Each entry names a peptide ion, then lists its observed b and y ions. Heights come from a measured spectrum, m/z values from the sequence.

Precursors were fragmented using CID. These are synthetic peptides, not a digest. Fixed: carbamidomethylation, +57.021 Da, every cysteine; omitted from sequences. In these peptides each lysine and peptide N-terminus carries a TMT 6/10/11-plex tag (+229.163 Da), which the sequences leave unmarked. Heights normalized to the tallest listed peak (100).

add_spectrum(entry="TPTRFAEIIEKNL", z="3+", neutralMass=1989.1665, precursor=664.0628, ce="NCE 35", data={331.218: (18.0, "b1"), 343.213: (15.0, "b4 2+"), 416.748: (3.0, "b5 2+"), 423.268: (1.0, "y5 2+"), 452.266: (6.0, "b6 2+"), 479.810: (1.0, "y6 2+"), 516.787: (75.0, "b7 2+"), 529.318: (5.0, "b3"), 544.332: (1.0, "y7 2+"), 573.329: (26.0, "b8 2+"), 603.403: (40.0, "y3"), 629.871: (14.0, "b9 2+"), 685.419: (3.0, "b4"), 694.393: (46.0, "b10 2+"), 731.435: (6.0, "y10 2+"), 732.445: (39.0, "y4"), 781.959: (2.0, "y11 2+"), 830.485: (100.0, "y12 2+"), 832.488: (3.0, "b5"), 845.529: (34.0, "y5"), 873.022: (11.0, "b11 2+"), 903.525: (1.0, "b6"), 930.043: (2.0, "b12 2+"), 958.613: (27.0, "y6"), 1032.568: (7.0, "b7"), 1087.656: (5.0, "y7"), 1145.652: (6.0, "b8"), 1158.693: (5.0, "y8"), 1258.736: (4.0, "b9"), 1305.762: (5.0, "y9"), 1387.778: (4.0, "b10")})

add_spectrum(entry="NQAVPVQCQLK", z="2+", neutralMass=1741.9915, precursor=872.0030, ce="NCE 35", data={344.213: (4.0, "b1"), 376.276: (6.0, "y1"), 472.272: (14.0, "b2"), 489.360: (3.0, "y2"), 543.309: (41.0, "b3"), 600.852: (1.0, "y8 2+"), 617.418: (2.0, "y3"), 642.377: (62.0, "b4"), 777.449: (8.0, "y4"), 838.498: (5.0, "b6"), 905.508: (5.0, "y5"), 966.557: (3.0, "b7"), 1004.576: (2.0, "y6"), 1101.629: (100.0, "y7"), 1200.697: (9.0, "y8"), 1254.646: (2.0, "b9"), 1271.734: (6.0, "y9"), 1367.730: (4.0, "b10"), 1399.793: (2.0, "y10")})

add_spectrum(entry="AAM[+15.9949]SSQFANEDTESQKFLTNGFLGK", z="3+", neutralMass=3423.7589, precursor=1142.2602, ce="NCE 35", data={376.276: (8.3, "y1"), 433.297: (16.7, "y2"), 546.381: (16.7, "y3"), 693.450: (8.3, "y4"), 750.471: (25.0, "y5"), 864.514: (25.0, "y6"), 899.535: (50.0, "y12 2+"), 964.056: (8.3, "y13 2+"), 965.562: (33.3, "y7"), 968.471: (8.3, "b7"), 1014.580: (100.0, "y14 2+"), 1072.094: (8.3, "y15 2+"), 1078.646: (33.3, "y8"), 1100.533: (33.3, "b16 2+"), 1174.068: (16.7, "b17 2+"), 1193.636: (16.7, "y17 2+"), 1225.714: (16.7, "y9"), 1229.155: (8.3, "y18 2+"), 1230.609: (16.7, "b18 2+"), 1281.133: (16.7, "b19 2+"), 1302.689: (25.0, "y19 2+"), 1338.155: (33.3, "b20 2+"), 1366.718: (8.3, "y20 2+"), 1397.620: (25.0, "b11"), 1410.234: (8.3, "y21 2+"), 1440.200: (16.7, "b22 2+"), 1453.750: (25.0, "y22 2+"), 1496.742: (16.7, "b23 2+"), 1562.787: (25.0, "y24 2+"), 1582.972: (8.3, "y10"), 1627.711: (16.7, "b13")})

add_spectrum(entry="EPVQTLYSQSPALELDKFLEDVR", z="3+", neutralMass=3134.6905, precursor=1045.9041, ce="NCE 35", data={359.213: (7.0, "b1"), 389.214: (1.0, "y3"), 555.334: (3.0, "b3"), 568.337: (13.0, "y7 2+"), 625.851: (1.0, "y8 2+"), 631.341: (1.0, "y5"), 683.393: (5.0, "b4"), 746.914: (2.0, "y10 2+"), 778.409: (1.0, "y6"), 784.440: (4.0, "b5"), 887.501: (3.0, "y13 2+"), 897.524: (7.0, "b6"), 931.017: (4.0, "y14 2+"), 995.046: (2.0, "y15 2+"), 1060.588: (5.0, "b7"), 1120.094: (8.0, "y17 2+"), 1135.667: (5.0, "y7"), 1147.620: (3.0, "b8"), 1176.636: (3.0, "y18 2+"), 1179.651: (4.0, "b17 2+"), 1227.160: (5.0, "y19 2+"), 1250.694: (2.0, "y8"), 1253.186: (3.0, "b18 2+"), 1275.678: (3.0, "b9"), 1291.189: (3.0, "y20 2+"), 1309.728: (4.0, "b19 2+"), 1362.710: (5.0, "b10"), 1363.778: (6.0, "y9"), 1374.249: (5.0, "b20 2+"), 1389.250: (32.0, "y22 2+"), 1431.762: (100.0, "b21 2+"), 1481.297: (4.0, "b22 2+"), 1492.821: (4.0, "y10"), 1643.884: (1.0, "b13"), 1772.927: (2.0, "b14"), 1773.995: (5.0, "y13"), 1861.027: (1.0, "y14")})

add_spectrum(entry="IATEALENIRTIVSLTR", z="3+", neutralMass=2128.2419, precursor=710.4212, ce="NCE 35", data={276.167: (2.0, "y2"), 343.254: (19.0, "b1"), 344.721: (3.0, "y6 2+"), 389.251: (3.0, "y3"), 414.291: (14.0, "b2"), 473.296: (4.0, "y8 2+"), 476.283: (13.0, "y4"), 515.339: (7.0, "b3"), 529.838: (8.0, "y9 2+"), 575.351: (18.0, "y5"), 586.859: (100.0, "y10 2+"), 644.382: (44.0, "b4"), 651.380: (5.0, "y11 2+"), 670.890: (24.0, "b10 2+"), 688.435: (27.0, "y6"), 715.419: (33.0, "b5"), 721.414: (14.0, "b11 2+"), 743.441: (75.0, "y13 2+"), 777.956: (11.0, "b12 2+"), 789.483: (34.0, "y7"), 807.962: (6.0, "y14 2+"), 827.490: (40.0, "b13 2+"), 828.503: (34.0, "b6"), 858.486: (20.0, "y15 2+"), 871.006: (49.0, "b14 2+"), 894.005: (58.0, "y16 2+"), 927.549: (15.0, "b15 2+"), 945.584: (1.0, "y8"), 957.545: (40.0, "b7"), 978.072: (37.0, "b16 2+"), 1071.588: (14.0, "b8"), 1184.672: (4.0, "b9")})

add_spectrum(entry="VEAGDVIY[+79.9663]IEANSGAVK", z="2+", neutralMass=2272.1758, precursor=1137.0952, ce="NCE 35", data={329.239: (2.0, "b1"), 376.276: (30.0, "y1"), 458.281: (20.0, "b2"), 475.344: (13.0, "y2"), 529.318: (12.0, "b3"), 546.381: (7.0, "y3"), 586.340: (10.0, "b4"), 603.403: (16.0, "y4"), 680.839: (3.0, "y10 2+"), 690.435: (14.0, "y5"), 701.367: (100.0, "b5"), 786.915: (3.0, "y12 2+"), 800.435: (34.0, "b6"), 804.478: (21.0, "y6"), 844.429: (2.0, "y13 2+"), 872.940: (2.0, "y14 2+"), 875.515: (33.0, "y7"), 908.458: (5.0, "y15 2+"), 913.519: (38.0, "b7"), 972.979: (3.0, "y16 2+"), 1004.557: (30.0, "y8"), 1117.641: (26.0, "y9"), 1156.549: (23.0, "b8"), 1269.633: (20.0, "b9"), 1360.671: (29.0, "y10"), 1398.676: (23.0, "b10"), 1469.713: (11.0, "b11"), 1473.755: (19.0, "y11"), 1572.824: (49.0, "y12"), 1583.756: (8.0, "b12"), 1670.788: (5.0, "b13"), 1687.851: (6.0, "y13"), 1727.809: (3.0, "b14"), 1744.872: (10.0, "y14"), 1798.846: (9.0, "b15"), 1815.909: (11.0, "y15"), 1897.915: (23.0, "b16"), 1944.952: (3.0, "y16")})

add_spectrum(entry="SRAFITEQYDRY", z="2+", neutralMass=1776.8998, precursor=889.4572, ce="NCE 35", data={317.202: (1.0, "b1"), 338.182: (31.0, "y2"), 437.190: (1.0, "y6 2+"), 453.209: (2.0, "y3"), 473.303: (6.0, "b2"), 517.795: (4.0, "b7 2+"), 544.340: (1.0, "b3"), 581.825: (8.0, "b8 2+"), 616.273: (2.0, "y4"), 663.356: (9.0, "b9 2+"), 691.409: (4.0, "b4"), 720.870: (29.0, "b10 2+"), 731.360: (4.0, "y11 2+"), 744.331: (32.0, "y5"), 798.920: (100.0, "b11 2+"), 804.493: (7.0, "b5"), 873.374: (9.0, "y6"), 905.541: (3.0, "b6"), 974.421: (5.0, "y7"), 1034.583: (34.0, "b7"), 1087.505: (4.0, "y8"), 1162.642: (7.0, "b8"), 1234.574: (6.0, "y9"), 1305.611: (14.0, "y10"), 1325.705: (3.0, "b9"), 1440.732: (65.0, "b10")})

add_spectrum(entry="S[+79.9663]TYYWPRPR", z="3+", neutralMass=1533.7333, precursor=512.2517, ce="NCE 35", data={175.119: (9.0, "y1"), 263.166: (35.0, "y4 2+"), 272.172: (14.0, "y2"), 356.206: (100.0, "y5 2+"), 397.169: (16.0, "b1"), 428.273: (4.0, "y3"), 437.738: (34.0, "y6 2+"), 498.216: (26.0, "b2"), 519.269: (7.0, "y7 2+"), 525.326: (44.0, "y4"), 569.793: (70.0, "y8 2+"), 632.292: (39.0, "b7 2+"), 661.280: (21.0, "b3"), 680.818: (6.0, "b8 2+"), 711.405: (7.0, "y5"), 824.343: (52.0, "b4"), 874.468: (2.0, "y6"), 1010.422: (6.0, "b5")})